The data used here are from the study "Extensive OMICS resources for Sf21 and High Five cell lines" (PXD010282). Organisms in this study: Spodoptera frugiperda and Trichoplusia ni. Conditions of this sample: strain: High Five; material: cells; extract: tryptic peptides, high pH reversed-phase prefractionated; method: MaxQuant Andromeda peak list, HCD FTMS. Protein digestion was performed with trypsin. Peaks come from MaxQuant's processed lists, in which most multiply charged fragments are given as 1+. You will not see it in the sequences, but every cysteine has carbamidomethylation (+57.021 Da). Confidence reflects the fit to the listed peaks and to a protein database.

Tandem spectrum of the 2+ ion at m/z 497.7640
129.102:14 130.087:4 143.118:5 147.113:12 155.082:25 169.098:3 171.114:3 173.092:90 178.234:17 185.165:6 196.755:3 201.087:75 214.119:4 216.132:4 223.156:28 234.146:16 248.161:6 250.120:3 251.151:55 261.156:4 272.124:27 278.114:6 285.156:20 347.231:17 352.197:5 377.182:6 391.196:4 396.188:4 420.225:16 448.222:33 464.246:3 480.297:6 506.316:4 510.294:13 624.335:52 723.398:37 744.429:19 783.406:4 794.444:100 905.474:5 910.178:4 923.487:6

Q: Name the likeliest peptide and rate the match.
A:
1) AEAVNYISK 99%

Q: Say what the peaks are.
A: 147.113 -> y1 +K, 234.146 -> y2 +S, 347.231 -> y3 +I, 510.294 -> y4 +Y, 624.335 -> y5 +N, 723.398 -> y6 +V, 794.444 -> y7 +A, 923.487 -> y8 +E, 201.087 -> b2 +AE, 272.124 -> b3 +A, 129.102 -> y1-H2O, 130.087 -> y1-NH3, 216.132 -> y2-H2O, 905.474 -> y8-H2O, 173.092 -> a2, 143.118 -> AV-CO internal, 171.114 -> AV internal, 214.119 -> VN internal, 250.120 -> NY-CO internal, 278.114 -> NY internal, 285.156 -> AVN internal, 377.182 -> VNY internal, 391.196 -> NYI internal, 448.222 -> AVNY internal

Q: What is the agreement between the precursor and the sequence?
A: The theoretical m/z is 497.7638, which gives an error of +0.3 ppm.